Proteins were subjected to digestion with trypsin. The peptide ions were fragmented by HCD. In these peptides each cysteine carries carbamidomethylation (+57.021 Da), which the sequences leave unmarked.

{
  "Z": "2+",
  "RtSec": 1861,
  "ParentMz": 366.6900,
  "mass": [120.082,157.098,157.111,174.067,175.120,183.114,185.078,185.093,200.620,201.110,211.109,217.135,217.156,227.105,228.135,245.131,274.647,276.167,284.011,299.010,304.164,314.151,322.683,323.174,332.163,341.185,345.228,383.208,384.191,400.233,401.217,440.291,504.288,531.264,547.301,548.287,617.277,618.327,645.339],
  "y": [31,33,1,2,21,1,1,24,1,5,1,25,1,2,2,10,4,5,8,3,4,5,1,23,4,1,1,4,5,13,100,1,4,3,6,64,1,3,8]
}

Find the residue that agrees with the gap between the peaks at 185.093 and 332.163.
Gap: 147.070 | Match: phenylalanine (F) | Residue mass: 147.068

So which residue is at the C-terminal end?
Arginine (R).

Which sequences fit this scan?
SPFPQ[Deamidated]R [99%]

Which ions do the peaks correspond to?
120.082 is Imm-F; 157.098 is a2; 157.111 is y1-H2O; 175.120 is y1; 185.093 is b2; 217.135 is PF-CO internal; 227.105 is PQ[Deamidated] internal; 245.131 is PF internal; 274.647 is y4++; 304.164 is y2; 314.151 is b3-H2O; 323.174 is y5++; 332.163 is b3; 383.208 is y3-H2O; 384.191 is y3-NH3; 401.217 is y3; 531.264 is y4-NH3; 548.287 is y4; 645.339 is y5